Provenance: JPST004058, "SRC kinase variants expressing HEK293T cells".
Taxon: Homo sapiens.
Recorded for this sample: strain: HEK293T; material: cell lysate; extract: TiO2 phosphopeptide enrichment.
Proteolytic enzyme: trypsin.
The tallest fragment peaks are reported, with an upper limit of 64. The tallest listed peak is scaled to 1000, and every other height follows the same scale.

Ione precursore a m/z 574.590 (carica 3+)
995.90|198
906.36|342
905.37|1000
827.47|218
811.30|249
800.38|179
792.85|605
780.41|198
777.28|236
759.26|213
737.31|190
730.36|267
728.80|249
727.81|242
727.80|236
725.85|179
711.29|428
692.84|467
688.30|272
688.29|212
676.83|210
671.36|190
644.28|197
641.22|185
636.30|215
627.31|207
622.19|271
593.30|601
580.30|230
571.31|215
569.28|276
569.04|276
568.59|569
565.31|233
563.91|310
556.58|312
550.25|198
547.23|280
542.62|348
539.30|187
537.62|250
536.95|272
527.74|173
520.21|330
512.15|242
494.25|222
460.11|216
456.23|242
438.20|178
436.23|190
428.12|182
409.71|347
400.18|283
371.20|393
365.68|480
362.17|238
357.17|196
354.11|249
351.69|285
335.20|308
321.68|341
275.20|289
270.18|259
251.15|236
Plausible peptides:
- HLENVHSPY(+79.97)ESTTK (50%)
Neutral mass: 1720.748 Da
Interpreted peaks:
251.15  b2
357.17  b6-NH3²⁺
365.68  b6²⁺
428.12  internal-SPY(+79.97)
436.23  y4
460.11  internal-Y(+79.97)ES
565.31  a5
568.59  prec-H2O³⁺
593.30  b5
727.80  y12-NH3²⁺
728.80  b12-H2O²⁺
730.36  b6
759.26  internal-PY(+79.97)ESTT
792.85  y13²⁺
800.38  b7-NH3
905.37  y7